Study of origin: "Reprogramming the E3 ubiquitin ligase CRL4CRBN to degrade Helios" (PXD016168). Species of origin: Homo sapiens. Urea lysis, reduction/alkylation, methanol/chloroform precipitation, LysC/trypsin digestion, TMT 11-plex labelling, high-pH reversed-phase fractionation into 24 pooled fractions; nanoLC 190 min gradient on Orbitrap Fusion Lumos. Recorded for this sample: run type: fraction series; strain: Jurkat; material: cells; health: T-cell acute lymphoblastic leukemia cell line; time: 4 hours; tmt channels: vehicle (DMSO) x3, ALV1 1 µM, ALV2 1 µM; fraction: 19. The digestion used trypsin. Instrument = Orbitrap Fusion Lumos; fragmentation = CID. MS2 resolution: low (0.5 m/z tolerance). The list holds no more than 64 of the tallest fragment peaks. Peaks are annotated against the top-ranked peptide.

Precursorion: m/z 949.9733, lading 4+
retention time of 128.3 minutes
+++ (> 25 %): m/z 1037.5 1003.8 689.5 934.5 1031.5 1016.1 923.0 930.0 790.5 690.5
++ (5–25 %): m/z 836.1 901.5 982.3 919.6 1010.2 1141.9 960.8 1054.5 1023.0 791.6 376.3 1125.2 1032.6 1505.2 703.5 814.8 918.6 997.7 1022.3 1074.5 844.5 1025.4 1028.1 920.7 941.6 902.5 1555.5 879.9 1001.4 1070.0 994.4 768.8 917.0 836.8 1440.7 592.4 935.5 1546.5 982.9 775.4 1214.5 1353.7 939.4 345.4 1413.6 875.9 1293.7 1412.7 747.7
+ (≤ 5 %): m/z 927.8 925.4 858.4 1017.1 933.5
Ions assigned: 345.4 y4++ | 376.3 y1 | 592.4 y3 | 689.5 y4 | 690.5 y4 isotope | 703.5 b14+++ or b4-NH3 | 775.4 b11++ | 790.5 y5 | 791.6 y5 isotope | 836.1 b18+++ | 901.5 y6-H2O | 919.6 y6 | 920.7 y6 isotope | 994.4 b6 | 1074.5 y15++ | 1412.7 b10 | 1413.6 b10 isotope
First choice: [TMT6plex]-M[Oxidation]VDENC[Carbamidomethyl]VGFDHTVK[TMT6plex]PVSDMELETPTDK[TMT6plex] [confident, 98%]
Theoretical neutral mass: 3795.8614 Da
Precursor mass error: +0.7 ppm
Explained intensity: 28%
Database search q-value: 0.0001
Protein: Multifunctional protein CAD (CAD, P27708)
Position in protein: 782-808
Precursor neutral mass: 3795.864 Da